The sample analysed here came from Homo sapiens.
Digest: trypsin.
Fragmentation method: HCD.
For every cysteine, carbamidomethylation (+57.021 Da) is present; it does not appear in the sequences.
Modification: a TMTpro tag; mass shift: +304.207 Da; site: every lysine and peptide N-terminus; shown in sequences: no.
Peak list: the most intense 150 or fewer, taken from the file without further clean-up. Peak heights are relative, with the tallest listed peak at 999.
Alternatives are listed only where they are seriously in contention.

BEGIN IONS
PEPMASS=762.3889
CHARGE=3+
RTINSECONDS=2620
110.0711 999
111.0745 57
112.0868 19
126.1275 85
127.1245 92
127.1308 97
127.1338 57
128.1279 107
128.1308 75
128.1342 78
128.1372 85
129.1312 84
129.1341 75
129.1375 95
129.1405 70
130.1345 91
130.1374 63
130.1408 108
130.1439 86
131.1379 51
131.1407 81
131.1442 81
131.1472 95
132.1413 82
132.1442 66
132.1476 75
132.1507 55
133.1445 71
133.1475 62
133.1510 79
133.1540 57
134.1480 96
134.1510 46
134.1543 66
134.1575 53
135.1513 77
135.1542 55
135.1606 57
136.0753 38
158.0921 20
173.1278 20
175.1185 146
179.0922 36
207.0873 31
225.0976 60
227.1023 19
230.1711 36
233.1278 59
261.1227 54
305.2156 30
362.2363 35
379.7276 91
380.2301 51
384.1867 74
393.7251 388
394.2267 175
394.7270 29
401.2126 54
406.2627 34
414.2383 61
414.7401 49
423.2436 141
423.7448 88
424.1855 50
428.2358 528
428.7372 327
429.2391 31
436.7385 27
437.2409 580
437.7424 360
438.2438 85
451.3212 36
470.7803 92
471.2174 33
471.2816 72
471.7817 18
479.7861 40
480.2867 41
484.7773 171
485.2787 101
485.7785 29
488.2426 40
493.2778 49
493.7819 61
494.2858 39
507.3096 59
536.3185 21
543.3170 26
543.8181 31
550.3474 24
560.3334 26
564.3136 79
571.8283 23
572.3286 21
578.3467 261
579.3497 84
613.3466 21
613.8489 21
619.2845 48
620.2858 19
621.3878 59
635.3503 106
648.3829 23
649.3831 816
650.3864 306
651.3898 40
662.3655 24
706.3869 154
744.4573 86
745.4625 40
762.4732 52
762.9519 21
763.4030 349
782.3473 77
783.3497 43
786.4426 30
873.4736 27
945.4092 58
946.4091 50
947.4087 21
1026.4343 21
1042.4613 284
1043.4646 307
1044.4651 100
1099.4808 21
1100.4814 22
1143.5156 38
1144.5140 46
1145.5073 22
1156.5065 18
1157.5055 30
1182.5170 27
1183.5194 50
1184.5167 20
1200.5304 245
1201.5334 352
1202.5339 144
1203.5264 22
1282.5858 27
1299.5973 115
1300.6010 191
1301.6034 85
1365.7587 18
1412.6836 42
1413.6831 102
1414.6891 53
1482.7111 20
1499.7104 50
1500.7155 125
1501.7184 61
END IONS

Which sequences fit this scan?
TTAAHSLVGTPYYMSPER (secure)

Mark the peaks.
110.0711 imm H, 111.0745 imm H iso1, 112.0868 imm R-NH3, 126.1275 reporter ion, 127.1245 reporter ion, 127.1308 reporter ion, 127.1338 reporter ion, 128.1279 reporter ion, 128.1308 reporter ion, 128.1342 reporter ion, 128.1372 reporter ion, 129.1312 reporter ion, 129.1341 reporter ion, 129.1375 reporter ion, 129.1405 reporter ion, 130.1345 reporter ion, 130.1374 reporter ion, 130.1408 reporter ion, 130.1439 reporter ion, 131.1379 reporter ion, 131.1407 reporter ion, 131.1442 reporter ion, 131.1472 reporter ion, 132.1413 reporter ion, 132.1442 reporter ion, 132.1476 reporter ion, 132.1507 reporter ion, 133.1445 reporter ion, 133.1475 reporter ion, 133.1510 reporter ion, 133.1540 reporter ion, 134.1480 reporter ion, 134.1510 reporter ion, 134.1543 reporter ion, 134.1575 reporter ion, 135.1513 reporter ion, 135.1542 reporter ion, 135.1606 reporter ion, 136.0753 imm Y, 158.0921 y1-NH3, 175.1185 y1, 207.0873 internal-HS-H2O, 225.0976 internal-HS, 227.1023 internal-PE, 233.1278 internal-PY-CO, 261.1227 internal-PY, 305.2156 cleaved tag, 384.1867 y3-NH3, 393.7251 b5²⁺, 394.2267 b5²⁺ iso1, 394.7270 b5²⁺ iso2, 401.2126 y3, 406.2627 b1, 424.1855 internal-PYY, 428.2358 b6-H2O²⁺, 428.7372 b6-H2O²⁺ iso1, 429.2391 b6-H2O²⁺ iso2, 437.2409 b6²⁺, 437.7424 b6²⁺ iso1, 438.2438 b6²⁺ iso2, 471.2174 y4-NH3, 484.7773 b7-H2O²⁺, 485.2787 b7-H2O²⁺ iso1, 485.7785 b7-H2O²⁺ iso2, 488.2426 y4, 493.7819 b7²⁺, 494.2858 b7²⁺ iso1, 507.3096 b2, 543.3170 b8²⁺, 543.8181 b8²⁺ iso1, 550.3474 a3, 560.3334 b3-H2O, 571.8283 b9²⁺, 572.3286 b9²⁺ iso1, 578.3467 b3, 579.3497 b3 iso1, 613.3466 b10-H2O²⁺, 613.8489 b10-H2O²⁺ iso1, 619.2845 y5, 620.2858 y5 iso1, 621.3878 a4, 649.3831 b4, 650.3864 b4 iso1, 651.3898 b4 iso2, 782.3473 y6, 783.3497 y6 iso1, 786.4426 b5, 873.4736 b6, 945.4092 y7, 946.4091 y7 iso1, 947.4087 y7 iso2, 1042.4613 y8, 1043.4646 y8 iso1, 1044.4651 y8 iso2, 1143.5156 y9, 1144.5140 y9 iso1, 1145.5073 y9 iso2, 1182.5170 y10-H2O, 1183.5194 y10-NH3, 1184.5167 y10-NH3 iso1, 1200.5304 y10, 1201.5334 y10 iso1, 1202.5339 y10 iso2, 1282.5858 y11-NH3, 1299.5973 y11, 1412.6836 y12, 1499.7104 y13

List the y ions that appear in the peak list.
y1, y3, y4, y5, y6, y7, y8, y9, y10, y11, y12 and y13.